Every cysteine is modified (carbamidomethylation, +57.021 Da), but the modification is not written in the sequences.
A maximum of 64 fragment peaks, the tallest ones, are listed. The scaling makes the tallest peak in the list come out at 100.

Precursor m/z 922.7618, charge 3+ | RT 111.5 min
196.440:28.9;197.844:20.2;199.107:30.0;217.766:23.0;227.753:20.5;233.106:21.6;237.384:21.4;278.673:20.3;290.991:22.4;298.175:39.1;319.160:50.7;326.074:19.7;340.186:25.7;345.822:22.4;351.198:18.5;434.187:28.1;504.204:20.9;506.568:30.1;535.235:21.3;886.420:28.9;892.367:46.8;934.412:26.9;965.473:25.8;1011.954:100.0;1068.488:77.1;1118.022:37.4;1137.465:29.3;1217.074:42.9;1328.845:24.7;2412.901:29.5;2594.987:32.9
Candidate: ADFPTVIGVTLDREDGSTPMETDGDK, probability 0.90
Modified residues: none
Theoretical neutral mass: 2765.2702 Da
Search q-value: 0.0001
Protein match: Actin-like protein 6A (ACTL6A, A0A671YZZ8)
Residues: 36-61
Protein's organism: Sparus aurata
Measured neutral mass: 2765.264 Da
Residues the ladder does not order: A1-F3, P4-T5, G8-D15, G16-T18, P19-E21, G24-K26
Peak annotations: [(319.160, "y3"), (434.187, "y4"), (535.235, "y5"), (892.367, "y8"), (1137.465, "y11"), (1011.954, "y19(2+)"), (1068.488, "y20(2+)"), (1118.022, "y21(2+)"), (1217.074, "y23(2+)"), (199.107, "int. PT"), (298.175, "int. PTV")]

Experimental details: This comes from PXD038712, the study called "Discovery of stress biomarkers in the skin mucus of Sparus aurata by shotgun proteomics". Sample organism: Sparus aurata. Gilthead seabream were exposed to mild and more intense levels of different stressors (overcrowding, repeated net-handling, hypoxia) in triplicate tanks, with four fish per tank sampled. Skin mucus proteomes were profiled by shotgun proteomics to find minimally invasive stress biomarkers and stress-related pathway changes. Sample details: material: skin mucus; treatment: hypoxia. The digesting enzyme was trypsin. Mass spectrometer: Q Exactive.